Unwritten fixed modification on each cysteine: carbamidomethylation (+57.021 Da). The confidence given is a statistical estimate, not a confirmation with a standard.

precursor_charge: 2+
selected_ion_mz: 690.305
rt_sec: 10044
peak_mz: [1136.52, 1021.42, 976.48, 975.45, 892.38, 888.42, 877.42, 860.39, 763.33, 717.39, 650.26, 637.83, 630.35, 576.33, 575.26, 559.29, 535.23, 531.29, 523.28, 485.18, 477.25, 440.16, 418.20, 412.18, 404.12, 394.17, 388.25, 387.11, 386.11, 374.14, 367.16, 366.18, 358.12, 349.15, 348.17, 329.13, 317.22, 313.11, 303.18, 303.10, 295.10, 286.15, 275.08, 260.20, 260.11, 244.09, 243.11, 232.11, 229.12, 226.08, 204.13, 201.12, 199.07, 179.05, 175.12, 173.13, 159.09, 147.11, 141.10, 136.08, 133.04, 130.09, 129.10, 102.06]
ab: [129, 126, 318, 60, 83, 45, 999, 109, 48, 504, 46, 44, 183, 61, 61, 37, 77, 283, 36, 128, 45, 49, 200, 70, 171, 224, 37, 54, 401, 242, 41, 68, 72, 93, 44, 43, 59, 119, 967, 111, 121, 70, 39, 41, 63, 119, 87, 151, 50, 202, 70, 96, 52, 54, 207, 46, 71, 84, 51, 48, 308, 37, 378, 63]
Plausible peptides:
1. ENCVCSVIDQR, probability 99%
Mods: only the fixed ones; Chemical formula: C53H90N18O21S2; Share of listed intensity explained: 64%; Backbone bonds with an ion: 9 of 10; Protein's organism: Homo sapiens; Observed mass: 1378.595 Da; Order taken from the database: E1-N2
Ions assigned:
175.12: y1 +R
303.18: y2 +Q
418.20: y3 +D
531.29: y4 +I
630.35: y5 +V
717.39: y6 +S
877.42: y7 +C
976.48: y8 +V
1136.52: y9 +C
244.09: b2 +EN
404.12: b3 +C
286.15: y2-NH3
860.39: y7-NH3
226.08: b2-H2O
386.11: b3-H2O
485.18: b4-H2O
102.06: a1
201.12: internal-ID-CO
229.12: internal-ID
232.11: internal-CV-CO
260.11: internal-CV
275.08: internal-NC
133.04: Imm-C(cam)

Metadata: The biological material was derived from Homo sapiens. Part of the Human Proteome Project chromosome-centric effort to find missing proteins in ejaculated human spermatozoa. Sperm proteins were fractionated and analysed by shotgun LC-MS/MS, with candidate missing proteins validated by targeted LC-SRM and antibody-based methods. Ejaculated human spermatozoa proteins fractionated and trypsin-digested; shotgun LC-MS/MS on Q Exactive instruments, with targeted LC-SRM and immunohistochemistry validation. The sample: material: ejaculated spermatozoa. The digesting enzyme was trypsin. Dissociation method: HCD.